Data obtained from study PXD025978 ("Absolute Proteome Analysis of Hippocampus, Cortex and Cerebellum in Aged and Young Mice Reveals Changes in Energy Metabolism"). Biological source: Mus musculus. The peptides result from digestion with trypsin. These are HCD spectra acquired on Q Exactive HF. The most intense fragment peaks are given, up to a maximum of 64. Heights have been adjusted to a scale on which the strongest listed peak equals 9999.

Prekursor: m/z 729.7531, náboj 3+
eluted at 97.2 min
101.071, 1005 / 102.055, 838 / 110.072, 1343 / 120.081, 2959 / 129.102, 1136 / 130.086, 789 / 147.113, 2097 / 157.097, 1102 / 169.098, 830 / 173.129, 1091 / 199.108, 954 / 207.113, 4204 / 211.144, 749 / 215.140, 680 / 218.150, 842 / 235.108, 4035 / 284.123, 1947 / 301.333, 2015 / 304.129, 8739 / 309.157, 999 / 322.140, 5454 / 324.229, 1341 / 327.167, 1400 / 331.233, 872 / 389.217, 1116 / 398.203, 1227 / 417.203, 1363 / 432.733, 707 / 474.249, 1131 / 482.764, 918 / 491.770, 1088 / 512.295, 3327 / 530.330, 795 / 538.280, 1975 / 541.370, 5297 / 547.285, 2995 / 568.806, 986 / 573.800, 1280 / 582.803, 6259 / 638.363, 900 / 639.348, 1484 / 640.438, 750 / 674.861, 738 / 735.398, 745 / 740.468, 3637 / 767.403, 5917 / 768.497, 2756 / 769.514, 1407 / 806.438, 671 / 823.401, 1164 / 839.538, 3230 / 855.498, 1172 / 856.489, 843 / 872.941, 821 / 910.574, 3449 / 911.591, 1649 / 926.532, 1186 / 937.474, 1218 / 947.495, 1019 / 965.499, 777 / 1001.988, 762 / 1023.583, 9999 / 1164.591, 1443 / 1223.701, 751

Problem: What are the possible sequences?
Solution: PGRDVLEPTQALAAGAVPILAK
Certainty: very high, 99%
Could also be: none

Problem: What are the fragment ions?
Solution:
582.803  b11++
767.403  b7
541.370  y5
910.574  y10
839.538  y9
547.285  b10++
768.497  y8
147.113  y1
538.280  b10-H2O++
639.348  b12++
1164.591  b11
327.167  int PTQ
324.229  int PIL
573.800  b11-H2O++
398.203  int PTQA
129.102  y1-H2O
474.249  b9-H2O++
947.495  b9-H2O
101.071  immonium Q
309.157  int PTQ-H2O
638.363  b6
331.233  y3
218.150  y2
102.055  immonium E
130.086  y1-NH3
965.499  b9
640.438  y6
674.861  b13++
432.733  b8++

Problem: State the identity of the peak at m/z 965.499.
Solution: The peak at m/z 965.499 belongs to b9, i.e. the first 9 residues (PGRDVLEPT), charge 1+.

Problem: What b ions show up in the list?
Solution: b6, b7, b8, b9, b10, b11, b12 and b13.